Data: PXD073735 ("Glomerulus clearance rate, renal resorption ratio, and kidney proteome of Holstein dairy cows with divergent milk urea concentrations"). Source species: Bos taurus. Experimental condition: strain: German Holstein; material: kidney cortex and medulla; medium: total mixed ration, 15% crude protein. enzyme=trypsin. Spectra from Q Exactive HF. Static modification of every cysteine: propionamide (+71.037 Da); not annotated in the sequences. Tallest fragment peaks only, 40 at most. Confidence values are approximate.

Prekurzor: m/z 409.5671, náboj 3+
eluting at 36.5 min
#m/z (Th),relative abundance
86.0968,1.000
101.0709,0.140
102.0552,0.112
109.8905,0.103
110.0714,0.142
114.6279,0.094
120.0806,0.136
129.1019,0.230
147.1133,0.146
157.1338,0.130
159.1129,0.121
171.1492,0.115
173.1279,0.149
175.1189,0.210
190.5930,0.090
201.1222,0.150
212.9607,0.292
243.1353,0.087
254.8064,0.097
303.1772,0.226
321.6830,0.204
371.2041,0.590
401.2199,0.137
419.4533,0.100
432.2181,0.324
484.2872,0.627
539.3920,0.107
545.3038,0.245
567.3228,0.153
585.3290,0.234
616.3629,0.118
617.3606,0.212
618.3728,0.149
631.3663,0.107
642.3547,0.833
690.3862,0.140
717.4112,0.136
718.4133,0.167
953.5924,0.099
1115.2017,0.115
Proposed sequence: RVDITPLEQR (confident, 99%)
Calculated monoisotopic mass: 1225.6779 Da | Intensity explained: 60% | Cleavages seen: 7 of 9 | Protein match: Coiled-coil domain containing 90B (CCDC90B, A0AAA9TGQ0) | Observed mass: 1225.679 Da | Residues the ladder does not order: R1-D3
Peak assignments: 86.10 -> L/I immonium, 101.07 -> Q immonium, 102.06 -> E immonium, 120.08 -> b(2)-NH3++, 175.12 -> y(1), 243.14 -> int LE, 303.18 -> y(2), 321.68 -> y(5)++, 371.20 -> b(3), 432.22 -> y(3), 484.29 -> b(4), 545.30 -> y(4), 567.32 -> b(5)-H2O, 585.33 -> b(5), 642.35 -> y(5)